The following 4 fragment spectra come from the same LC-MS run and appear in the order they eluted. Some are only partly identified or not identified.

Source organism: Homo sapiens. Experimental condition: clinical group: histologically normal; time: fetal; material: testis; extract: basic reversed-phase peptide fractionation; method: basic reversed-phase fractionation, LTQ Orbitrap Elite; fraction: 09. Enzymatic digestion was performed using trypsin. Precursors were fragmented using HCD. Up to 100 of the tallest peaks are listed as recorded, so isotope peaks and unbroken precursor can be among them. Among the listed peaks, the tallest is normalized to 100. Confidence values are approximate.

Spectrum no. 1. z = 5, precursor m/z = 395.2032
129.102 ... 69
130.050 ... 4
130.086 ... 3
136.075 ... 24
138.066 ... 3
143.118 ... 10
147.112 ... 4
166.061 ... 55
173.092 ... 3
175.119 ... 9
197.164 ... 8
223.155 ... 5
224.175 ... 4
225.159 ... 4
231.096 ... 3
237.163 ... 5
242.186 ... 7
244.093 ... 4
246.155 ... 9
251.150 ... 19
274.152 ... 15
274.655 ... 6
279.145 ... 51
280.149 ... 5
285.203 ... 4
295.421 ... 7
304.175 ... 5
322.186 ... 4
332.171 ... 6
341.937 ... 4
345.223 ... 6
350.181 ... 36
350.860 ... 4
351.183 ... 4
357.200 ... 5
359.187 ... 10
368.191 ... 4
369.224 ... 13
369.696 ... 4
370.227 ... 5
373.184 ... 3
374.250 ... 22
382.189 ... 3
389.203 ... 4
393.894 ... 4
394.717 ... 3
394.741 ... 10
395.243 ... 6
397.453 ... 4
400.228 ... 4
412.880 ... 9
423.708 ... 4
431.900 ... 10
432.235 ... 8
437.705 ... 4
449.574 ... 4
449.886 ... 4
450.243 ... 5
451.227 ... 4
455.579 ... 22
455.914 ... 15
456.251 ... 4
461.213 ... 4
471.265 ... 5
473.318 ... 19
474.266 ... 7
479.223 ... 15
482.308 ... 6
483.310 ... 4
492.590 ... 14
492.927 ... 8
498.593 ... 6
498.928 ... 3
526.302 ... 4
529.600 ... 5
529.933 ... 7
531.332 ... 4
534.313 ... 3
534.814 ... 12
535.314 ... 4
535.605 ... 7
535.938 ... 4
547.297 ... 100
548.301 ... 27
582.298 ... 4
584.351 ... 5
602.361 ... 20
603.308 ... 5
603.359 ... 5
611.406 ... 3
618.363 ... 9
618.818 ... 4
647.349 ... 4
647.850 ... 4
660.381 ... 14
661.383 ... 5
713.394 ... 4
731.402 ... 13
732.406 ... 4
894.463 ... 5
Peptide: [Acetyl]-HIAEDADRKYEEVARK
Confidence in the match: 98%
Peaks accounted for:
129.102	y1-H2O+
130.086	y1-NH3+
136.075	Y immonium
147.112	y1+
237.163	y4++
285.203	y2-H2O+
357.200	y6-H2O++
374.250	y3+
431.900	y10+++
432.235	y10+++ iso1
455.579	y11+++
455.914	y11+++ iso1
456.251	y11+++ iso2
473.318	y4+
584.351	y5-H2O+
602.361	y5+
603.359	y5+ iso1
647.349	y10++
647.850	y10++ iso1
713.394	y6-H2O+
731.402	y6+
732.406	y6+ iso1
894.463	y7+

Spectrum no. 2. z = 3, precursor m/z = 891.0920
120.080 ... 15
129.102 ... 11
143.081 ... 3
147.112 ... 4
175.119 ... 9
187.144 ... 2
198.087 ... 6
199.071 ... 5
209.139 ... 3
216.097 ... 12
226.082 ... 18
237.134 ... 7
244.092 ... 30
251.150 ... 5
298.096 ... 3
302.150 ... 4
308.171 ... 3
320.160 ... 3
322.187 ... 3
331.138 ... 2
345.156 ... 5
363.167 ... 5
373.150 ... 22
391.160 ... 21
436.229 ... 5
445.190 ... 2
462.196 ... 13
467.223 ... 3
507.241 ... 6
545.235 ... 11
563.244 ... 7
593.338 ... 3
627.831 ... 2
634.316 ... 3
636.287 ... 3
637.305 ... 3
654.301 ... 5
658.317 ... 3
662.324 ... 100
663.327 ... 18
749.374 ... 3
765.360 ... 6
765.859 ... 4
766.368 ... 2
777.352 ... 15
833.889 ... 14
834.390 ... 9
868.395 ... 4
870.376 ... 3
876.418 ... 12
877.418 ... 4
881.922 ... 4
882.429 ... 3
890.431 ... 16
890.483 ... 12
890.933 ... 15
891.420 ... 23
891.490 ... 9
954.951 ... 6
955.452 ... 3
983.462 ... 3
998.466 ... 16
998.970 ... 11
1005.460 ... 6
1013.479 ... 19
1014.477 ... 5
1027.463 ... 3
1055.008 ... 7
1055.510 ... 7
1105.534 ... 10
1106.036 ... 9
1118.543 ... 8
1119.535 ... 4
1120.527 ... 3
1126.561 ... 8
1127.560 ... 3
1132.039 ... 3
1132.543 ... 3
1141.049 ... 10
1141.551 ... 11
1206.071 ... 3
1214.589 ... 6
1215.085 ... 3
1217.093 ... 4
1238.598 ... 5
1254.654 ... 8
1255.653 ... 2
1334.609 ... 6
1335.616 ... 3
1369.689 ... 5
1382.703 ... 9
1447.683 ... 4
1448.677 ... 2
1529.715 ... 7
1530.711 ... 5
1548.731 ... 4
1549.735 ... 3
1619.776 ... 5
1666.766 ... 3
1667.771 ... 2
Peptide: [Acetyl]-GTFSQLSELHC[Carbamidomethyl]DKLHVDPENFR
Confidence in the match: 99%
Peaks accounted for:
120.080	F immonium
175.119	y1+
198.087	internal SQ-H2O
209.139	internal HV-CO
216.097	internal SQ
226.082	internal EN-H2O
237.134	internal HV
244.092	internal EN
251.150	internal LH
298.096	internal HC[Carbamidomethyl]
320.160	a3+
322.187	y2+
345.156	internal FSQ-H2O
363.167	internal FSQ
373.150	internal ENF-H2O
391.160	internal ENF
436.229	y3+
467.223	internal SELH
507.241	y8++
545.235	b5-H2O+
563.244	b5+
627.831	y10++
658.317	b6-H2O+
662.324	y5+
663.327	y5+ iso1
765.360	y12++
765.859	y12++ iso1
777.352	y6+
833.889	y13++
834.390	y13++ iso1
876.418	y7+
877.418	y7+ iso1
881.922	y14-NH3++
882.429	y14-NH3++ iso1
954.951	y15++
955.452	y15++ iso1
998.466	y16++
998.970	y16++ iso1
1005.460	b17++
1013.479	y8+
1014.477	y8+ iso1
1055.008	y17++
1055.510	y17++ iso1
1126.561	y9+
1127.560	y9+ iso1
1254.654	y10+
1255.653	y10+ iso1
1369.689	y11+
1529.715	y12+
1530.711	y12+ iso1
1666.766	y13+
1667.771	y13+ iso1

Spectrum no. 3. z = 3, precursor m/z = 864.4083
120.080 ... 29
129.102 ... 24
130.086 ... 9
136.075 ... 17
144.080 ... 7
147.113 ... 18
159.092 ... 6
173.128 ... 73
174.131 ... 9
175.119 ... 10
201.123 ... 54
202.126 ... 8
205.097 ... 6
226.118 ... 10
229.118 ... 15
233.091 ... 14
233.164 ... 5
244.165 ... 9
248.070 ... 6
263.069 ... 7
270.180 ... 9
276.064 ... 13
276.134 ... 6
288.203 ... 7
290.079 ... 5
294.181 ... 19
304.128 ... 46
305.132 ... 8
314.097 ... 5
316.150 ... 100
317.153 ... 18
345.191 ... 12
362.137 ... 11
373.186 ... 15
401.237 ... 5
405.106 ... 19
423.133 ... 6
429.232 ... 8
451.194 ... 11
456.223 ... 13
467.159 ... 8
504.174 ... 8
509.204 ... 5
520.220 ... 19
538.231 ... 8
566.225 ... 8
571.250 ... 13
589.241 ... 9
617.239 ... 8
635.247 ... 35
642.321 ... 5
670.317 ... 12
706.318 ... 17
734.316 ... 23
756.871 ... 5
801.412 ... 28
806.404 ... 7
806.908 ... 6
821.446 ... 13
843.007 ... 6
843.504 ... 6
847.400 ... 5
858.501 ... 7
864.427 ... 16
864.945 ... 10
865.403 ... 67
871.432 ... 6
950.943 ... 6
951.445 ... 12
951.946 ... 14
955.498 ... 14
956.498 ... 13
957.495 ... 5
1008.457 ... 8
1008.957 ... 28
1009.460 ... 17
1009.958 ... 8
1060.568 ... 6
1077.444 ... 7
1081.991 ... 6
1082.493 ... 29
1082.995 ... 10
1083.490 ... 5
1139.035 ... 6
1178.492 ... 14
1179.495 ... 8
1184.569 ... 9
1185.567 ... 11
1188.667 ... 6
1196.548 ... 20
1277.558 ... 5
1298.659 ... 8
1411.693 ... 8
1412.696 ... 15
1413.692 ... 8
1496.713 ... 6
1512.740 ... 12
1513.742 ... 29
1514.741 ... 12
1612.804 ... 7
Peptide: SLDLFN[Deamidated]C[Carbamidomethyl]EVTNLNDYRENVFK
Confidence in the match: 65%
Other possibilities: SLDLFNC[Carbamidomethyl]EVTNLN[Deamidated]DYRENVFK (20%); SLDLFNC[Carbamidomethyl]EVTN[Deamidated]LNDYRENVFK (10%)
Peaks accounted for under the best match:
120.080	F immonium
129.102	y1-H2O+
130.086	y1-NH3+
136.075	Y immonium
147.113	y1+
173.128	a2+
174.131	a2+ iso1
201.123	b2+
202.126	b2+ iso1
294.181	y2+
316.150	b3+
317.153	b3+ iso1
401.237	a4+
405.106	internal N[Deamidated]C[Carbamidomethyl]E
423.133	internal FN[Deamidated]C[Carbamidomethyl]
429.232	b4+
504.174	internal N[Deamidated]C[Carbamidomethyl]EV
756.871	y12++
806.404	y13++
806.908	y13++ iso1
950.943	y15++
951.445	y15++ iso1
951.946	y15++ iso2
955.498	y7+
956.498	y7+ iso1
957.495	y7+ iso2
1008.457	y16++
1081.991	y17++
1184.569	y9+
1185.567	y9+ iso1
1411.693	y11+
1512.740	y12+

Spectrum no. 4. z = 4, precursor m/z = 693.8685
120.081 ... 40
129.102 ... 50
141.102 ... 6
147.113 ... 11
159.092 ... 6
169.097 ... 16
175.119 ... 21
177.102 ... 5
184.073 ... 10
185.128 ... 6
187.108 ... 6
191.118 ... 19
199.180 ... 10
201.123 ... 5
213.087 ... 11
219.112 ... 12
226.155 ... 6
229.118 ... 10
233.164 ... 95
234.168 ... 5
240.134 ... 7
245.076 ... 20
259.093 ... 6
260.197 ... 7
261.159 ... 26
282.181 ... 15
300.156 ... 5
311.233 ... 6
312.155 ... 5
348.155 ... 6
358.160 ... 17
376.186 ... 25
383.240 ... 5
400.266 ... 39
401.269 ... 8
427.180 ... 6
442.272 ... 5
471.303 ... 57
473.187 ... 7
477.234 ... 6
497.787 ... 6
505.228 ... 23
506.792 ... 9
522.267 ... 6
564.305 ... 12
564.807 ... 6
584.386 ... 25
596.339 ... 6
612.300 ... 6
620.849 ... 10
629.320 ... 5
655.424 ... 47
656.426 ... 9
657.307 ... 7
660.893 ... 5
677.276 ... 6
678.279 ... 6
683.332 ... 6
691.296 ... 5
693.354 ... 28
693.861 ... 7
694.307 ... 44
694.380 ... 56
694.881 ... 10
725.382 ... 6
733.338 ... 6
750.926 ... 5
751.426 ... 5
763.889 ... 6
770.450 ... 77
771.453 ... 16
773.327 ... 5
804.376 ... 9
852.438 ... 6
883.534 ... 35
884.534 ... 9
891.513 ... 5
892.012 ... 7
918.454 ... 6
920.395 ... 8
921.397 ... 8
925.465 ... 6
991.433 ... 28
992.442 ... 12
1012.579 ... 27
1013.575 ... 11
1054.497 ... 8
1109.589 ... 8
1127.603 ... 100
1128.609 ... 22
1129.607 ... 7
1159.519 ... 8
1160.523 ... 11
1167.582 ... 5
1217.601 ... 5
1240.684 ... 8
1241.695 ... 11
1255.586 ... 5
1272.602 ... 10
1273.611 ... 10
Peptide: AFEEAEKN[Deamidated]APAIIFIDELDAIAPKR
Confidence in the match: 99%
Peaks accounted for:
120.081	F immonium
141.102	internal AP-CO
169.097	internal AP
175.119	y1+
185.128	internal AI
191.118	a2+
201.123	internal ID-CO
219.112	b2+
226.155	internal PK
229.118	internal ID
233.164	internal IF-CO
234.168	internal IF-CO iso1
240.134	internal APA
245.076	internal DE
259.093	internal EE
261.159	internal IF
282.181	internal PAI
300.156	internal LDA
348.155	b3+
358.160	internal IDE
376.186	internal FID
383.240	y3-NH3+
400.266	y3+
401.269	y3+ iso1
442.272	y8++
471.303	y4+
473.187	internal DELD
497.787	y9-H2O++
505.228	internal FIDE
506.792	y9++
564.305	y10++
564.807	y10++ iso1
584.386	y5+
620.849	y11++
655.424	y6+
656.426	y6+ iso1
677.276	b6+
693.861	parent++++
750.926	y13++
751.426	y13++ iso1
770.450	y7+
771.453	y7+ iso1
883.534	y8+
884.534	y8+ iso1
891.513	y16++
892.012	y16++ iso1
920.395	b8+
921.397	b8+ iso1
991.433	b9+
992.442	b9+ iso1
1012.579	y9+
1013.575	y9+ iso1
1109.589	y10-H2O+
1127.603	y10+
1128.609	y10+ iso1
1129.607	y10+ iso2
1159.519	b11+
1160.523	b11+ iso1
1240.684	y11+
1241.695	y11+ iso1
1255.586	b12-NH3+
1272.602	b12+
1273.611	b12+ iso1